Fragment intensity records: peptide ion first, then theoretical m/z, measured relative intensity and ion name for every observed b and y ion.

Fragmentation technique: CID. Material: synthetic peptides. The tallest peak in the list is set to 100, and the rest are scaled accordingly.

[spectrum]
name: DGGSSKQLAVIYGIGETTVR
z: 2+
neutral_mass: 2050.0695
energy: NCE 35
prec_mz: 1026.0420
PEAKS
317.109:1 b4
375.235:2 y3
404.141:2 b5
476.283:8 y4
532.236:5 b6
604.338:1 y11++
605.325:4 y5
610.320:2 b12++
660.295:13 b7
662.347:34 y6
695.372:1 b14++
696.398:1 y13++
760.428:1 y14++
773.379:16 b8
775.431:10 y7
788.404:1 b16++
824.475:8 y15++
832.452:48 y8
844.416:14 b9
867.991:4 y16++
889.452:2 b18++
911.507:3 y17++
938.986:4 b19++
940.018:6 y18++
943.484:33 b10
968.529:100 y19++
995.516:82 y9
1056.568:19 b11
1108.600:83 y10
1207.668:51 y11
1219.632:17 b12
1276.653:4 b13
1278.705:55 y12
1389.737:18 b14
1391.789:35 y13
1446.759:3 b15
1519.848:29 y14
1575.801:4 b16
1647.943:2 y15
1676.849:1 b17
1734.975:1 y16
1777.897:1 b18
1876.965:3 b19
1879.028:1 y18

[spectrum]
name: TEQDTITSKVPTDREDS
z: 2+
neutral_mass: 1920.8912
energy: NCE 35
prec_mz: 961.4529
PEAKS
350.119:1 y3
359.156:1 b3
474.183:4 b4
506.221:13 y4
552.283:1 b10++
567.275:1 y10++
575.231:3 b5
621.247:1 y5
674.341:1 y12++
688.315:4 b6
708.846:1 b13++
722.295:3 y6
724.865:15 y13++
782.378:4 y14++
786.897:4 b14++
789.362:3 b7
819.348:100 y7
846.408:12 y15++
851.418:6 b15++
876.395:3 b8
908.932:61 b16++
910.929:2 y16++
918.416:32 y8
1004.490:6 b9
1046.511:8 y9
1103.558:47 b10
1133.543:13 y10
1200.611:1 b11
1234.591:25 y11
1301.658:1 b12
1347.675:5 y12
1416.685:9 b13
1448.723:5 y13
1563.750:2 y14
1572.786:1 b14
1691.808:1 y15
1701.829:1 b15

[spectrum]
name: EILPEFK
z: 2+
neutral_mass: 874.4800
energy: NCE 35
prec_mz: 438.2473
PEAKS
147.113:1 y1
243.134:2 b2
260.642:3 y4++
294.181:3 y2
317.184:8 y5++
356.218:1 b3
373.726:1 y6++
423.224:3 y3
520.277:100 y4
582.313:1 b5
633.361:7 y5
729.382:1 b6
746.445:1 y6

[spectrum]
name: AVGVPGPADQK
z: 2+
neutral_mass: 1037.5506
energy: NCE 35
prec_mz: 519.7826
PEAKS
147.113:1 y1
171.113:3 b2
228.134:8 b3
275.171:1 y2
308.158:1 y6++
327.203:32 b4
356.685:5 y7++
390.198:1 y3
406.219:1 y8++
424.255:1 b5
434.730:3 y9++
461.235:1 y4
481.277:1 b6
484.264:1 y10++
558.288:1 y5
578.330:1 b7
615.310:1 y6
649.367:1 b8
712.362:100 y7
764.394:2 b9
811.431:1 y8
868.452:5 y9
892.452:1 b10

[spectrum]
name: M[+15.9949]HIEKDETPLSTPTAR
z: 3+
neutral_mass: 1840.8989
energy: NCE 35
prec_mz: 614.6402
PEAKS
175.119:1 y1
246.156:2 y2
264.118:1 b4++
273.156:2 y5++
285.102:7 b2
328.165:2 b5++
347.204:1 y3
373.214:5 y7++
385.679:8 b6++
398.186:10 b3
421.740:63 y8++
444.257:32 y4
450.200:5 b7++
472.264:10 y9++
500.724:19 b8++
527.228:21 b4
536.785:4 y10++
545.304:26 y5
549.250:8 b9++
594.299:7 y11++
605.792:100 b10++
632.336:49 y6
649.308:17 b11++
655.323:4 b5
658.346:5 y12++
699.832:63 b12++
722.868:12 y13++
745.420:15 y7
748.359:1 b13++
770.350:9 b6
779.410:19 y14++
834.401:5 b15++
842.473:36 y8
847.939:4 y15++
899.393:6 b7
943.521:2 y9
1000.440:29 b8
1097.493:1 b9
1187.590:1 y11
1210.577:1 b10
1297.609:1 b11
1398.657:1 b12

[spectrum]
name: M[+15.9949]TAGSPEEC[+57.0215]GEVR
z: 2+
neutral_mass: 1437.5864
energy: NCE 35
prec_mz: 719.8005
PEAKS
249.090:14 b2
274.187:5 y2
320.127:6 b3
375.166:1 y6++
377.149:2 b4
403.230:1 y3
460.251:7 y4
464.181:10 b5
488.214:9 y8++
531.730:2 y9++
560.240:1 y10++
561.234:1 b6
595.759:6 y11++
620.282:10 y5
646.283:1 y12++
690.276:2 b7
749.325:8 y6
819.319:2 b8
878.367:3 y7
975.420:100 y8
979.350:2 b9
1036.371:1 b10
1062.452:13 y9
1119.474:42 y10
1165.414:4 b11
1190.511:17 y11
1264.482:4 b12
1291.558:1 y12

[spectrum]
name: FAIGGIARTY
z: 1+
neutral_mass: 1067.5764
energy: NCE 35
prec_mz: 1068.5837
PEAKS
332.197:1 b3
389.218:2 b4
439.230:6 y3
446.240:21 b5
510.267:7 y4
559.324:12 b6
623.351:5 y5
630.361:10 b7
680.373:11 y6
737.394:16 y7
786.462:100 b8
850.478:12 y8
887.510:94 b9
921.515:7 y9

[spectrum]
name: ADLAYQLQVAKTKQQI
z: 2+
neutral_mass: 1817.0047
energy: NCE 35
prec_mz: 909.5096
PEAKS
260.160:1 y2
300.155:4 b3
371.193:9 b4
388.219:4 y3
458.285:1 y8++
516.314:11 y4
522.314:1 y9++
534.256:7 b5
578.856:1 y10++
601.332:1 b11++
617.362:21 y5
642.885:4 y11++
651.856:1 b12++
662.314:9 b6
715.904:6 b13++
724.417:17 y12++
745.457:32 y6
759.936:12 y13++
775.398:17 b7
779.933:36 b14++
816.478:100 y14++
816.494:100 y7
843.962:46 b15++
873.991:4 y15++
915.562:7 y8
1002.525:21 b9
1043.621:18 y9
1073.563:17 b10
1156.705:24 y10
1201.658:4 b11
1284.763:15 y11
1302.705:17 b12
1430.800:33 b13
1447.827:6 y12
1518.864:1 y13
1558.859:6 b14

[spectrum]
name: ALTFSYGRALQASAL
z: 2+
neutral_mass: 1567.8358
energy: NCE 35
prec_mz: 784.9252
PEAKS
286.176:1 b3
290.171:9 y3
361.208:14 y4
415.248:2 y8++
433.245:1 b4
484.253:5 b9++
489.267:27 y5
520.277:3 b5
525.291:4 y10++
602.351:11 y6
604.825:21 b11++
640.343:82 b12++
642.341:6 y12++
673.388:5 y7
683.859:98 b13++
692.865:10 y13++
719.378:100 b14++
740.361:7 b7
749.407:8 y14++
829.489:4 y8
886.510:12 y9
896.462:14 b8
967.500:14 b9
1049.574:7 y10
1080.584:67 b10
1136.606:7 y11
1208.642:57 b11
1279.679:40 b12
1283.674:1 y12
1366.711:5 b13
1384.722:1 y13
1437.749:1 b14

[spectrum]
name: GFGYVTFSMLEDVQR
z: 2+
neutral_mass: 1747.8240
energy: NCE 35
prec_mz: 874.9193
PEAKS
262.119:2 b3
303.178:6 y2
402.246:11 y3
425.182:8 b4
489.240:1 y8++
517.273:36 y4
524.250:16 b5
562.774:1 y9++
613.298:1 y10++
625.298:11 b6
646.315:43 y5
662.832:1 y11++
744.364:8 y12++
759.400:45 y6
772.366:16 b7
846.409:4 y14++
859.398:8 b8
890.440:36 y7
977.472:85 y8
990.439:10 b9
1103.523:14 b10
1124.541:51 y9
1225.588:100 y10
1232.566:18 b11
1324.657:37 y11
1347.593:7 b12
1446.661:7 b13
1487.720:2 y12
1544.741:1 y13
1574.720:12 b14